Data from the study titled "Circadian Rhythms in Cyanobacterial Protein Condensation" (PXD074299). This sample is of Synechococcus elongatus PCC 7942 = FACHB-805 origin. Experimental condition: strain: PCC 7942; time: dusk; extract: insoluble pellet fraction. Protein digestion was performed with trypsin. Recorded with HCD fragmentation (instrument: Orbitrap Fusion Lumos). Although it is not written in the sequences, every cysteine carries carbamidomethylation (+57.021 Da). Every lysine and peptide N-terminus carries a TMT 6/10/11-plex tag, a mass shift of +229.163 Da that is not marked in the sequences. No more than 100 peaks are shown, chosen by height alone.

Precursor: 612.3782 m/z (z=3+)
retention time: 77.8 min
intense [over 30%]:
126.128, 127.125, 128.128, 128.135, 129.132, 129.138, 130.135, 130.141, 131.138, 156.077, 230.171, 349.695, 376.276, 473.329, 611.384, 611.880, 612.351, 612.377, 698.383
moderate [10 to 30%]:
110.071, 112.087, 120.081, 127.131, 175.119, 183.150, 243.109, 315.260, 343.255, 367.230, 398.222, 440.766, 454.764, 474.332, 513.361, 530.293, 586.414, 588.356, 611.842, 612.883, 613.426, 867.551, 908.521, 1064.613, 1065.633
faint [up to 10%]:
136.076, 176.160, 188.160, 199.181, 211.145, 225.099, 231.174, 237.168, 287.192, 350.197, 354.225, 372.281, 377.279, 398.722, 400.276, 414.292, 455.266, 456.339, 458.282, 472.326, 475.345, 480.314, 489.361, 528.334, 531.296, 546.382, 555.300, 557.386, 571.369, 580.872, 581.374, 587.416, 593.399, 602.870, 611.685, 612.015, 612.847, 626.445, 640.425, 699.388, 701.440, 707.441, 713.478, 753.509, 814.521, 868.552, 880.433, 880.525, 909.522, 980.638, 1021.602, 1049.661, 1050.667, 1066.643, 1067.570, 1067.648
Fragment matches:
110.071 → H immonium
126.128 → reporter
127.125 → reporter
127.131 → reporter
128.128 → reporter
128.135 → reporter
129.132 → reporter
129.138 → reporter
130.135 → reporter
130.141 → reporter
131.138 → reporter
136.076 → Y immonium
183.150 → int. PI-CO
211.145 → int. PI
230.171 → whole tag
231.174 → whole tag isotope
237.168 → y2(2+)
349.695 → b4(2+)
350.197 → b4(2+) isotope
367.230 → b1
376.276 → y1
377.279 → y1 isotope
398.222 → b5(2+)
398.722 → b5(2+) isotope
454.764 → b6(2+)
455.266 → b6(2+) isotope
473.329 → y2
474.332 → y2 isotope
530.293 → b2
531.296 → b2 isotope
588.356 → y3
612.377 → prec(3+)
698.383 → b4
699.388 → b4 isotope
701.440 → y4
814.521 → y5
880.525 → a6
908.521 → b6
909.522 → b6 isotope
1021.602 → b7
Ranking:
1) HYPAPIILIDPK - 99%
Calculated monoisotopic mass: 1834.1122 Da; Bond coverage: 10 of 11; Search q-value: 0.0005; Protein: Type 2 NADH dehydrogenase (Synpcc7942_0198, Q31RT9); Observed mass: 1834.113 Da; Order not shown by the fragments: P3-A4